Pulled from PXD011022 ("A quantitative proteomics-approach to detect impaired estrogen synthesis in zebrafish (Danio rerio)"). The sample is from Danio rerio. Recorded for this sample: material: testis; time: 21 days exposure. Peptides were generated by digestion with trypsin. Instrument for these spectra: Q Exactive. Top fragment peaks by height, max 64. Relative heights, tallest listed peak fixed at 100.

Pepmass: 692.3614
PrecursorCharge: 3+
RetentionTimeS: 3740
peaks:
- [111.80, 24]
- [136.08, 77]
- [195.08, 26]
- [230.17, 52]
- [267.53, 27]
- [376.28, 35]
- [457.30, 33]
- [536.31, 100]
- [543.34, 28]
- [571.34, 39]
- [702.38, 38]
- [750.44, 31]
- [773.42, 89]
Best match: [+229.1629]-LNNMAPYYETLC[+57.0215]K[+229.1629]
Estimated probability: 99%
Modifications: a TMT 6/10/11-plex tag on the N-terminus, carbamidomethylation on C12 and a TMT 6/10/11-plex tag on K13
Monoisotopic mass: 2074.0633 Da
Precursor mass error: -0.5 ppm
Bond coverage: 7 of 12
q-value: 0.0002
Measured neutral mass: 2074.062 Da
Order not shown by the fragments: L1-N2, P6-E9, T10-L11
Ions assigned: 536.31 y2, 773.42 b5, 136.08 imm. Y, 230.17 cleaved tag, 571.34 b3, 702.38 b4, 376.28 y1, 457.30 b2, 750.44 y4, 543.34 a3